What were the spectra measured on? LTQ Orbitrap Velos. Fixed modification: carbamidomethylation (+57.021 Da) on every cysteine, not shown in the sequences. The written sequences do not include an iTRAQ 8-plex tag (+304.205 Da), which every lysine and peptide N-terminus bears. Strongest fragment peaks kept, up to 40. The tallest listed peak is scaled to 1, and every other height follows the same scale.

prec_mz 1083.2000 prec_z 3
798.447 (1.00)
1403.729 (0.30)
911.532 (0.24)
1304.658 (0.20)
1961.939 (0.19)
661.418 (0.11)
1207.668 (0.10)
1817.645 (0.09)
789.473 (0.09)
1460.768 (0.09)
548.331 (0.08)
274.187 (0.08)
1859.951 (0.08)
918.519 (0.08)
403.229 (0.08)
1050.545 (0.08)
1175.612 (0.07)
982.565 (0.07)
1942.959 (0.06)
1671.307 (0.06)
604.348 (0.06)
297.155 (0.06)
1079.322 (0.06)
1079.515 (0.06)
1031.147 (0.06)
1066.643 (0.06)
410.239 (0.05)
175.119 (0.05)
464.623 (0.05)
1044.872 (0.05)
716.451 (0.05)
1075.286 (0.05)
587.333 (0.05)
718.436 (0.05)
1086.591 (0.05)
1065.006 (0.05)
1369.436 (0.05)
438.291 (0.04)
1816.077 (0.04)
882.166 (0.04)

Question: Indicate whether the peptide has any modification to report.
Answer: Yes, this peptide has phosphorylation on S17.

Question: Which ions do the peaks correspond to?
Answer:
798.45: y(7)
1403.73: b(11)
911.53: y(8)
1304.66: b(10)
661.42: b(4)
1207.67: y(11)
789.47: b(6)
1460.77: b(12)
548.33: b(3)
274.19: y(2)
918.52: b(7)
403.23: y(3)
1050.55: parent-H3PO4³⁺
1175.61: b(9)
982.57: y(9)
1942.96: b(17)-H3PO4
604.35: y(11)²⁺
297.16: int PQA
410.24: int PQAL
175.12: y(1)
718.44: b(5)

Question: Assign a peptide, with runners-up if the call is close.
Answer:
1. GSVLGAEQEEVGGNQNS[Phospho]PQALPNALEVR - 0.99

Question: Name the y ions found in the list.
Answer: y1, y2, y3, y7, y8, y9 and y11.